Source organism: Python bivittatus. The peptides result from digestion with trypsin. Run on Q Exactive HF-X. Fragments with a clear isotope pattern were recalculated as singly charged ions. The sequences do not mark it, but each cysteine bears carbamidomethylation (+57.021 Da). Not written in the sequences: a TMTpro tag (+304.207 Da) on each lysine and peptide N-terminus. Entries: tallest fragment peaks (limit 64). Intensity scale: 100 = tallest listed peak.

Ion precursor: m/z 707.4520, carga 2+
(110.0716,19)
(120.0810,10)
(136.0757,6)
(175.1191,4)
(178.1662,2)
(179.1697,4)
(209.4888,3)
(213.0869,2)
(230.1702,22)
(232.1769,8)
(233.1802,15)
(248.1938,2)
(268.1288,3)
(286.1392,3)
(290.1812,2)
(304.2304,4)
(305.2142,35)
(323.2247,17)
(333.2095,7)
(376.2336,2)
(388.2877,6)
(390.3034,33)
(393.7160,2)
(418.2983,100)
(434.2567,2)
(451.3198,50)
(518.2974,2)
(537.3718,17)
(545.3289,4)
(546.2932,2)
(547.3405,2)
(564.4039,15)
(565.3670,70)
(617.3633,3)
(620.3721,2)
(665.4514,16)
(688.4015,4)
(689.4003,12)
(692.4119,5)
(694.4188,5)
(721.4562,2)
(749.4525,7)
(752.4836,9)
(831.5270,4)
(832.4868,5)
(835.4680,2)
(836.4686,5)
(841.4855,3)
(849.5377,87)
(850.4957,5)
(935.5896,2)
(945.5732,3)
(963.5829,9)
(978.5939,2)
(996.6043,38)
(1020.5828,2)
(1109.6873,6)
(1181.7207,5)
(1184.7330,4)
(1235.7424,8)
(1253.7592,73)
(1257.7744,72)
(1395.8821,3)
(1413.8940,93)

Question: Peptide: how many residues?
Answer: Length: 7 residues.

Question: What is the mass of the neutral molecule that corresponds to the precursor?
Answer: Using (m/z − 1.00728) × 2, the mass is 1412.889 Da.

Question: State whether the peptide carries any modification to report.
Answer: No.

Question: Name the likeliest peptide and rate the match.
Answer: LFPSTLK
ID confidence: 99%
Not ruled out: none in contention

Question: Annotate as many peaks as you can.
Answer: b1 = 418.2983 | prec = 1413.8940 | y5 = 849.5377 | b2 = 565.3670 | y1 = 451.3198 | y6 = 996.6043 | intact tag = 305.2142 | a1 = 390.3034 | a2 = 537.3718 | y3 = 665.4514 | y2 = 564.4039 | F immonium = 120.0810 | y4 = 752.4836 | b6 = 963.5829 | b4 = 749.4525 | b5 = 850.4957 | b5-H2O = 832.4868 | y5-H2O = 831.5270 | int(PST-H2O) = 268.1288 | b6-H2O = 945.5732 | int(PST) = 286.1392 | a6 = 935.5896 | a4 = 721.4562 | y6-H2O = 978.5939

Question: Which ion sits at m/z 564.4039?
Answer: Peak m/z 564.4039 -> y2: the last 2 residues (LK), charge 1+.

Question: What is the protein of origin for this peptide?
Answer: Calreticulin (CALR, A0A9F2WBT7), residues 111 to 117.